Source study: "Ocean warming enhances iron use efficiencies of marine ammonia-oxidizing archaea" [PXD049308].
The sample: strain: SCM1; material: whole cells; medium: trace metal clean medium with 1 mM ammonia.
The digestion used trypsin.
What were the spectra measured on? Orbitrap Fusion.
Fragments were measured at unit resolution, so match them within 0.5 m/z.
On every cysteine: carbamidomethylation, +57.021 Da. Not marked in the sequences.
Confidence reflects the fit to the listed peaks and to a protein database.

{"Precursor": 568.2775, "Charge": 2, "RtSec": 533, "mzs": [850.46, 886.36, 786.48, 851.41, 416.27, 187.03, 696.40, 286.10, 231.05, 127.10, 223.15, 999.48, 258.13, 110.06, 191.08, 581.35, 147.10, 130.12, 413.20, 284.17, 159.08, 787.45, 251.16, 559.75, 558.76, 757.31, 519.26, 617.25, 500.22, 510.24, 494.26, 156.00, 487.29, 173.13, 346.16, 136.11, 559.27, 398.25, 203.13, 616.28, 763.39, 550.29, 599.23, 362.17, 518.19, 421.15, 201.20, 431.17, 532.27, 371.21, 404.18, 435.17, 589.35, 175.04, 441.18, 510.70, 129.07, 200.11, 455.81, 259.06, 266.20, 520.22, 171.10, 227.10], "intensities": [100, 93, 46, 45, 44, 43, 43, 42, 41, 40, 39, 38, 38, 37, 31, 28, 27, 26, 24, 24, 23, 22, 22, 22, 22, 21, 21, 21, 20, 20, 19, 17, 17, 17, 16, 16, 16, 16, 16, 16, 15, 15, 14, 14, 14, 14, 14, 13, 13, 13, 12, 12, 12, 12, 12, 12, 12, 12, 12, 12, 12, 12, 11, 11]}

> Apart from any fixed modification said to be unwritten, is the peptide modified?
Yes - oxidation on M4.

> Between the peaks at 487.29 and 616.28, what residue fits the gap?
Gap 128.99: glutamate (E), residue mass 129.04.

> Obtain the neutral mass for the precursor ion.
In daltons, 1134.540, from (m/z − 1.00728) × 2.

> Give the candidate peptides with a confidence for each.
VWSM(ox)EAPTAK (confident)

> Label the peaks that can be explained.
129.07 -> y1-H2O | 130.12 -> y1-NH3 | 147.10 -> y1 | 159.08 -> imm(W) | 200.11 -> y2-H2O | 201.20 -> y2-NH3 | 258.13 -> a2 | 286.10 -> b2 | 398.25 -> y4-H2O | 416.27 -> y4 | 487.29 -> y5 | 559.27 -> parent-H2O^2+ | 616.28 -> y6 | 763.39 -> y7 | 850.46 -> y8 | 851.41 -> y8 iso1

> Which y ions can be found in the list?
y1, y4, y5, y6, y7 and y8.

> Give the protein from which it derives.
4Fe-4S ferredoxin iron-sulfur binding domain protein (Nmar_0443, A9A5E0), residues 9 to 18.

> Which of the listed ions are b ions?
b2.

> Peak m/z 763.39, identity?
The peak at m/z 763.39 is the ion y7, which here means the last 7 residues (MEAPTAK), charge 1+.